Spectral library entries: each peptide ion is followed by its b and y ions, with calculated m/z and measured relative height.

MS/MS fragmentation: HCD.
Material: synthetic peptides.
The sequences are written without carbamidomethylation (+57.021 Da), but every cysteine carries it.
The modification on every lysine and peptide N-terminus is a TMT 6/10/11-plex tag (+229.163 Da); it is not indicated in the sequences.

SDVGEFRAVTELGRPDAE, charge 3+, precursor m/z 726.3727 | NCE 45
(148.060 : 20) = y_1+
(219.098 : 11) = y_2+
(317.202 : 16) = b_1+
(334.124 : 6) = y_3+
(431.177 : 32) = y_4+
(432.229 : 100) = b_2+
(510.769 : 12) = b_7++
(531.298 : 23) = b_3+
(546.288 : 4) = b_8++
(587.278 : 2) = y_5+
(588.319 : 32) = b_4+
(595.822 : 3) = b_9++
(644.300 : 7) = y_6+
(646.346 : 4) = b_10++
(710.867 : 16) = b_11++
(717.362 : 46) = b_5+
(730.878 : 5) = y_13++
(757.384 : 12) = y_7+
(767.409 : 2) = b_12++
(795.920 : 6) = b_13++
(864.430 : 7) = b_6+
(873.444 : 5) = y_16++
(886.427 : 4) = y_8+
(987.474 : 11) = y_9+
(1086.543 : 5) = y_10+
(1157.580 : 6) = y_11+

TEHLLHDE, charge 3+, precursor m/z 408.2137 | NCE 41
(148.060 : 14) = y_1+
(263.087 : 5) = y_2+
(299.163 : 42) = b_3++
(331.218 : 38) = b_1+
(355.705 : 7) = b_4++
(400.146 : 18) = y_3+
(412.247 : 1) = b_5++
(460.260 : 100) = b_2+
(513.230 : 2) = y_4+
(597.319 : 72) = b_3+
(626.314 : 1) = y_5+
(710.403 : 14) = b_4+
(823.488 : 2) = b_5+

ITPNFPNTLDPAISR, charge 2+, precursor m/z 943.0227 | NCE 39
(175.119 : 6) = y_1+
(262.151 : 2) = y_2+
(343.254 : 19) = b_1+
(444.302 : 18) = b_2+
(543.325 : 100) = y_5+
(655.398 : 5) = b_4+
(802.466 : 5) = b_5+
(1083.579 : 4) = y_10+
(1342.720 : 4) = b_10+
(1441.743 : 4) = y_13+
(1542.791 : 1) = y_14+

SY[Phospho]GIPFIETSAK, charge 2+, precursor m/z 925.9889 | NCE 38
(317.202 : 22) = b_1+
(376.276 : 45) = y_1+
(447.313 : 25) = y_2+
(534.345 : 27) = y_3+
(560.232 : 12) = b_2+
(561.324 : 2) = y_8++
(617.253 : 70) = b_3+
(635.393 : 39) = y_4+
(730.337 : 100) = b_4+
(764.435 : 30) = y_5+
(827.390 : 4) = b_5+
(877.519 : 23) = y_6+
(974.459 : 18) = b_6+
(1024.588 : 8) = y_7+
(1087.543 : 8) = b_7+
(1121.640 : 86) = y_8+
(1216.585 : 7) = b_8+
(1234.724 : 2) = y_9+
(1291.746 : 5) = y_10+
(1534.776 : 2) = y_11+

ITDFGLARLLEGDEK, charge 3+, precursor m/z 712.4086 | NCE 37
(343.254 : 40) = b_1+
(376.276 : 30) = y_1+
(444.302 : 10) = b_2+
(505.318 : 80) = y_2+
(552.324 : 18) = b_8++
(559.329 : 100) = b_3+
(608.866 : 3) = b_9++
(620.345 : 10) = y_3+
(630.361 : 3) = y_9++
(665.408 : 5) = b_10++
(677.367 : 53) = y_4+
(686.904 : 3) = y_10++
(706.397 : 18) = b_4+
(715.414 : 7) = y_11++
(729.930 : 20) = b_11++
(758.440 : 3) = b_12++
(763.419 : 38) = b_5+
(788.948 : 98) = y_12++
(806.409 : 37) = y_5+
(815.954 : 48) = b_13++
(846.462 : 10) = y_13++
(876.503 : 25) = b_6+
(880.475 : 8) = b_14++
(896.986 : 37) = y_14++
(919.493 : 22) = y_6+
(947.540 : 10) = b_7+
(1032.578 : 20) = y_7+

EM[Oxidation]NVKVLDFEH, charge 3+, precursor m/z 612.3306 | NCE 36
(156.077 : 100) = y_1+
(285.119 : 7) = y_2+
(359.213 : 5) = b_1+
(432.188 : 8) = y_3+
(506.248 : 1) = b_2+
(538.812 : 11) = b_5++
(547.215 : 4) = y_4+
(588.347 : 7) = b_6++
(620.291 : 2) = b_3+
(644.889 : 4) = b_7++
(660.299 : 2) = y_5+
(702.402 : 29) = b_8++
(719.360 : 1) = b_4+
(759.367 : 1) = y_6+
(775.936 : 7) = b_9++
(840.458 : 9) = b_10++

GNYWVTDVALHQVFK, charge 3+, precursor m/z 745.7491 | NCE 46
(287.192 : 10) = b_1+
(376.276 : 63) = y_1+
(401.235 : 43) = b_2+
(444.269 : 3) = y_5++
(523.344 : 70) = y_2+
(564.298 : 100) = b_3+
(622.413 : 42) = y_3+
(750.377 : 68) = b_4+
(849.446 : 25) = b_5+
(887.530 : 5) = y_5+
(950.493 : 5) = b_6+
(1065.520 : 57) = b_7+
(1164.589 : 9) = b_8+
(1235.626 : 7) = b_9+

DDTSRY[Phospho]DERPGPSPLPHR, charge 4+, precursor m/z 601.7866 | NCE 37
(175.119 : 100) = y_1+
(205.119 : 5) = y_3++
(207.127 : 13) = y_5+++
(310.187 : 9) = y_5++
(312.178 : 3) = y_2+
(345.197 : 17) = b_1+
(402.230 : 3) = y_7++
(402.706 : 10) = b_5++
(409.231 : 56) = y_3+
(460.224 : 75) = b_2+
(479.267 : 11) = y_9++
(483.207 : 37) = b_9+++
(522.315 : 7) = y_4+
(524.221 : 4) = b_6++
(534.565 : 7) = b_11+++
(557.317 : 11) = y_10++
(561.272 : 9) = b_3+
(581.734 : 46) = b_7++
(586.281 : 13) = y_14+++
(595.926 : 25) = b_13+++
(615.292 : 7) = y_15+++
(619.367 : 45) = y_5+
(621.839 : 78) = y_11++
(628.277 : 3) = b_14+++
(646.256 : 14) = b_8++
(648.304 : 5) = b_4+
(648.974 : 74) = y_16+++
(665.972 : 45) = b_15+++
(679.352 : 5) = y_12++
(687.316 : 16) = y_17+++
(698.323 : 7) = b_16+++
(706.399 : 9) = y_6+
(724.306 : 6) = b_9++
(744.009 : 26) = b_17+++
(800.867 : 10) = y_13++
(803.452 : 11) = y_7+
(860.474 : 7) = y_8+
(957.526 : 26) = y_9+
(998.454 : 11) = b_15++

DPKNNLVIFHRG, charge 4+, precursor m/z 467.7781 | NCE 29
(232.140 : 1) = y_2+
(258.638 : 3) = y_4++
(315.180 : 5) = y_5++
(345.197 : 9) = b_1+
(364.714 : 2) = y_6++
(369.199 : 9) = y_3+
(400.258 : 20) = b_3++
(457.279 : 37) = b_4++
(514.300 : 100) = b_5++
(516.268 : 32) = y_4+
(570.843 : 56) = b_6++
(620.377 : 26) = b_7++
(629.352 : 59) = y_5+
(676.919 : 3) = b_8++
(728.420 : 21) = y_6+

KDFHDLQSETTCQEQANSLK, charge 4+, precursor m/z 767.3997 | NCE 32
(351.731 : 9) = b_2++
(376.276 : 100) = y_1+
(405.569 : 2) = b_6+++
(445.269 : 3) = y_6++
(448.255 : 6) = b_7+++
(489.360 : 59) = y_2+
(493.795 : 7) = b_4++
(520.280 : 8) = b_9+++
(551.308 : 38) = b_5++
(553.963 : 19) = b_10+++
(576.392 : 64) = y_3+
(587.646 : 10) = b_11+++
(607.850 : 18) = b_6++
(640.989 : 7) = b_12+++
(671.880 : 48) = b_7++
(683.675 : 18) = b_13+++
(690.435 : 97) = y_4+
(702.455 : 15) = b_2+
(715.396 : 20) = b_8++
(726.689 : 25) = b_14+++
(761.472 : 68) = y_5+
(769.376 : 10) = b_15+++
(779.917 : 62) = b_9++
(793.055 : 16) = b_16+++
(830.441 : 49) = b_10++
(849.523 : 3) = b_3+
(880.965 : 39) = b_11++
(889.530 : 25) = y_6+
(960.980 : 23) = b_12++
(1018.573 : 14) = y_7+
(1025.009 : 23) = b_13++
(1089.531 : 39) = b_14++
(1101.609 : 6) = b_5+
(1153.560 : 11) = b_15++
(1189.078 : 4) = b_16++
(1214.693 : 4) = b_6+

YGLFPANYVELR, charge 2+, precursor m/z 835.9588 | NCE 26
(175.119 : 43) = y_1+
(288.203 : 83) = y_2+
(393.234 : 49) = b_1+
(417.246 : 5) = y_3+
(450.255 : 26) = b_2+
(516.314 : 6) = y_4+
(563.339 : 64) = b_3+
(710.407 : 100) = b_4+
(793.420 : 9) = y_6+
(878.497 : 12) = b_6+
(961.510 : 89) = y_8+
(992.540 : 19) = b_7+
(1108.579 : 42) = y_9+
(1155.604 : 14) = b_8+
(1221.663 : 14) = y_10+
(1254.672 : 21) = b_9+
(1278.684 : 49) = y_11+
(1383.715 : 49) = b_10+
(1496.799 : 16) = b_11+

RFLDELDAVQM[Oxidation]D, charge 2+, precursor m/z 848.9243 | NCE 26
(281.080 : 45) = y_2+
(386.271 : 6) = b_1+
(409.139 : 50) = y_3+
(502.292 : 3) = b_6++
(508.207 : 10) = y_4+
(559.806 : 79) = b_7++
(579.244 : 28) = y_5+
(595.324 : 25) = b_8++
(644.859 : 36) = b_9++
(646.424 : 6) = b_3+
(694.271 : 5) = y_6+
(708.888 : 100) = b_10++
(761.451 : 41) = b_4+
(782.406 : 72) = b_11++
(807.355 : 4) = y_7+
(890.493 : 9) = b_5+
(936.398 : 7) = y_8+
(1003.577 : 8) = b_6+
(1118.604 : 41) = b_7+
(1189.641 : 13) = b_8+
(1288.710 : 34) = b_9+
(1416.768 : 14) = b_10+

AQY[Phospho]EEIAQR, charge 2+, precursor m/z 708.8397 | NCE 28
(175.119 : 100) = y_1+
(301.207 : 51) = b_1+
(303.178 : 32) = y_2+
(374.215 : 63) = y_3+
(429.266 : 17) = b_2+
(487.299 : 50) = y_4+
(616.341 : 18) = y_5+
(672.296 : 7) = b_3+
(745.384 : 7) = y_6+
(801.338 : 19) = b_4+
(930.381 : 49) = b_5+
(988.414 : 8) = y_7+
(1043.465 : 39) = b_6+
(1114.502 : 24) = b_7+
(1116.472 : 10) = y_8+
(1242.561 : 26) = b_8+